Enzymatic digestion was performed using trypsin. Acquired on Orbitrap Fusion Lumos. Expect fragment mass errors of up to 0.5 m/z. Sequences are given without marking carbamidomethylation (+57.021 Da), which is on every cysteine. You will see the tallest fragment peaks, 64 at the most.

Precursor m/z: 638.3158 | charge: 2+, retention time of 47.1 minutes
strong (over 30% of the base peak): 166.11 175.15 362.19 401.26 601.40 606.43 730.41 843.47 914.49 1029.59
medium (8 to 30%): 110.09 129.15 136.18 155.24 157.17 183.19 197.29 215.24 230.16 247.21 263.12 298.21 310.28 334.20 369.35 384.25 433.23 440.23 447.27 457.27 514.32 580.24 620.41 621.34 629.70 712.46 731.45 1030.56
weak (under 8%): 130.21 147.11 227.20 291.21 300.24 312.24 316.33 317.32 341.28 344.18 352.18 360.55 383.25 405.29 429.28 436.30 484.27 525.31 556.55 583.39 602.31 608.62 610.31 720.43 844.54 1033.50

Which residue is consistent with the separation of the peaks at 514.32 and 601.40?
The gap is 87.08, which matches serine (S), residue mass 87.03.

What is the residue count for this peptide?
Length: 11 residues.

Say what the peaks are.
- 175.15: y1 +R
- 401.26: y3 +PE
- 514.32: y4 +L
- 601.40: y5 +S
- 730.41: y6 +E
- 843.47: y7 +I
- 914.49: y8 +A
- 1029.59: y9 +D
- 247.21: b2 +VM(ox)
- 362.19: b3 +D
- 433.23: b4 +A
- 157.17: y1-H2O
- 383.25: y3-H2O
- 384.25: y3-NH3
- 583.39: y5-H2O
- 712.46: y6-H2O
- 230.16: b2-NH3
- 344.18: b3-H2O
- 334.20: a3
- 405.29: a4
- 602.31: y5 M+1
- 731.45: y6 M+1
- 844.54: y7 M+1
- 1030.56: y9 M+1

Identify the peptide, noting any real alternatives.
VM(ox)DAIESLPER, 0.99

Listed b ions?
b2, b3 and b4.

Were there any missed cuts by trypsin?
There are none.

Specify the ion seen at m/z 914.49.
Assignment for m/z 914.49: y8, i.e. the last 8 residues (AIESLPER), charge 1+.